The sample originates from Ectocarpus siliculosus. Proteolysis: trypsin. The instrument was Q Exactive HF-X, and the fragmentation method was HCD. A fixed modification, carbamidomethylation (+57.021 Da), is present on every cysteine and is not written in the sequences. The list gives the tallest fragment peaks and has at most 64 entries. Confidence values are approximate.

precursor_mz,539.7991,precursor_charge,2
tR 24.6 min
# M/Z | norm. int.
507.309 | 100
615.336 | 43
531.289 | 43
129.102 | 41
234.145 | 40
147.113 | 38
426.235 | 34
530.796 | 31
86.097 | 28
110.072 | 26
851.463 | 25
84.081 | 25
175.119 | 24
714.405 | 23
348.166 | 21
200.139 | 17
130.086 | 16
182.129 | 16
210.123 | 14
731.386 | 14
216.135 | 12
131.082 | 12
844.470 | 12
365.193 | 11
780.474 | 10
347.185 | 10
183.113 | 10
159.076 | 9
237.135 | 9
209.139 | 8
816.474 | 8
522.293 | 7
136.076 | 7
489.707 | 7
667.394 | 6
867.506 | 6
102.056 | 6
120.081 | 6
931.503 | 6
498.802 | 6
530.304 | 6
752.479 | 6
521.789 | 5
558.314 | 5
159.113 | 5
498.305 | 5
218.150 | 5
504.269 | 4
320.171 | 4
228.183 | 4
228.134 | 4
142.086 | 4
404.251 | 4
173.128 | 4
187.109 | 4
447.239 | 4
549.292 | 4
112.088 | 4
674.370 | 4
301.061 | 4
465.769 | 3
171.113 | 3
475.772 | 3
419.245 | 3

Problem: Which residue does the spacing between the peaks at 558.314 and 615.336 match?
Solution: The observed gap, 57.022, agrees with the residue mass of glycine (G), 57.021.

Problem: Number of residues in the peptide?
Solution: Peptide length = 9 residues.

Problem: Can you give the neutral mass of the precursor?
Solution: Neutral mass = 2 × (m/z − 1.00728) = 1077.584 Da.

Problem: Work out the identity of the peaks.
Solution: 175.119 (y1), 558.314 (y4), 615.336 (y5), 714.405 (y6), 851.463 (y7), 426.235 (y7²⁺), 475.772 (y8²⁺), 228.134 (b2), 365.193 (b3), 210.123 (b2-H2O), 347.185 (b3-H2O), 348.166 (b3-NH3), 447.239 (b4-NH3), 200.139 (a2), 530.796 (prec-H2O²⁺), 531.289 (prec-NH3²⁺), 110.072 (immonium H), 112.088 (immonium R-NH3), 120.081 (immonium F)

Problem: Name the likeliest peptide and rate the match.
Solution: QVHVGHFVR, very strong

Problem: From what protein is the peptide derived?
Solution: Polyadenylate-binding protein (PABP, D8LTD5), residues 199 to 207.

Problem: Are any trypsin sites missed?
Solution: There are none.